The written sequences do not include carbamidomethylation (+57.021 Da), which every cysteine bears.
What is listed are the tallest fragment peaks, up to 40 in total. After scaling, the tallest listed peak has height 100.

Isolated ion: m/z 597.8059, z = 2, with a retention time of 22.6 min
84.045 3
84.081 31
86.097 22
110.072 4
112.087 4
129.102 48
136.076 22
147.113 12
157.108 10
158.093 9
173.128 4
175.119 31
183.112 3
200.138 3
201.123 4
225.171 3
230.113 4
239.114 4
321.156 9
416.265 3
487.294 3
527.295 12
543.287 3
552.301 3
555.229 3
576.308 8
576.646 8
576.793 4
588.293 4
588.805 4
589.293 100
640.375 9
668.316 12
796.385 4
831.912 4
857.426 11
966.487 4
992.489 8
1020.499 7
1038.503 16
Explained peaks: 175.119 [y1]; 555.229 [y4]; 668.316 [y5]; 1038.503 [y8]; 527.295 [b4]; 640.375 [b5]; 857.426 [b7]; 1020.499 [b8]; 157.108 [y1-H2O]; 158.093 [y1-NH3]; 321.156 [y2-NH3]; 588.805 [p-H2O^2+]; 589.293 [p-NH3^2+]; 84.045 [imm(E-H2O)]; 86.097 [imm(L/I)]; 112.087 [imm(R-NH3)]; 136.076 [imm(Y)]
Best candidate: RLQEIGCYR - 99%
Modifications: only the fixed ones | Elemental formula: C50H83N17O15S | Calculated mass: 1193.5975 Da | Precursor error: -0.2 ppm | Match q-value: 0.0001 | Neutral mass: 1193.597 Da | Order not fixed by the main ion series: L2-E4, G6-C7

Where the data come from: The protein sample was treated with trypsin for digestion.